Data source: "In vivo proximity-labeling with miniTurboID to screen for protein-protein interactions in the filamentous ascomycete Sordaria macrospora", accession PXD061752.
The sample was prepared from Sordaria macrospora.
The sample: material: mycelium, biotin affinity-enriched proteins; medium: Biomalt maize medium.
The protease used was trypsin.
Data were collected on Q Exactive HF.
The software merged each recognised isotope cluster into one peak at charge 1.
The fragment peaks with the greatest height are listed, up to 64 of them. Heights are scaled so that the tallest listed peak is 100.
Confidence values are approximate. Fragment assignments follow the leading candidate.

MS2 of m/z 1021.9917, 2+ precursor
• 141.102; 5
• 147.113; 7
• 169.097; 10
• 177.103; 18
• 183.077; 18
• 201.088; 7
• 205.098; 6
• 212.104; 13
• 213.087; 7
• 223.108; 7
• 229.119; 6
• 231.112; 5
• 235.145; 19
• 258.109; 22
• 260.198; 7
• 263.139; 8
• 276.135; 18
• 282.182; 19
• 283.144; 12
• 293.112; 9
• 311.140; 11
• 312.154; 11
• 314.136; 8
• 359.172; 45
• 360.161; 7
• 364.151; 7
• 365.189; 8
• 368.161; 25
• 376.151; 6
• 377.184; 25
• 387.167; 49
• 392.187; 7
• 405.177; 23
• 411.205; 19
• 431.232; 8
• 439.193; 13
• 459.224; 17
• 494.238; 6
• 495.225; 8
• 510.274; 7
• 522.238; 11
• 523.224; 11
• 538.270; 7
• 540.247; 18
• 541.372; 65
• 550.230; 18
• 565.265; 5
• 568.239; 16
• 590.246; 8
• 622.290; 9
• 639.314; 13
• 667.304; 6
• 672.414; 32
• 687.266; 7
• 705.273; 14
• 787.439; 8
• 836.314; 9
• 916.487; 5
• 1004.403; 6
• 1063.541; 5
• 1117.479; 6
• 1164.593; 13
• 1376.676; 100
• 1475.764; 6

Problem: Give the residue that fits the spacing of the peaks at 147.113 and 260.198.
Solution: The two peaks differ by 113.085; this matches leucine or isoleucine (L/I), residue mass 113.084.

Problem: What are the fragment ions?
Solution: 1376.68 [y(12)], 541.37 [y(5)], 387.17 [b(4)-18], 672.41 [y(6)], 368.16 [int GFY], 377.18 [a(4)], 405.18 [b(4)], 258.11 [b(3)], 282.18 [int PAL], 235.15 [int YV-28], 183.08 [b(2)-18], 540.25 [a(5)], 276.14 [int AGF], 550.23 [b(5)-18], 177.10 [int GF-28], 568.24 [b(5)], 705.27 [int PDTFED], 639.31 [a(6)], 1164.59 [y(10)], 283.14 [int FY-28], 311.14 [int FY], 312.15 [int VPD], 169.10 [int PA], 314.14 [int PDT], 590.25 [int PDTFE], 787.44 [y(7)], 263.14 [int YV], 147.11 [y(1)], 364.15 [int DTF], 213.09 [int PD], 201.09 [b(2)], 260.20 [y(2)], 667.30 [b(6)], 205.10 [int GF], 1475.76 [y(13)], 1063.54 [y(9)], 916.49 [y(8)], 141.10 [int PA-28]

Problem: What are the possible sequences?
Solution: {"EAGFYVPDTFEDMPALLK": "99%"}

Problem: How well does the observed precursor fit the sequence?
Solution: Expected m/z 1021.9926; deviation -0.9 ppm.

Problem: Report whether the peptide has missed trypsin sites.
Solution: There are none.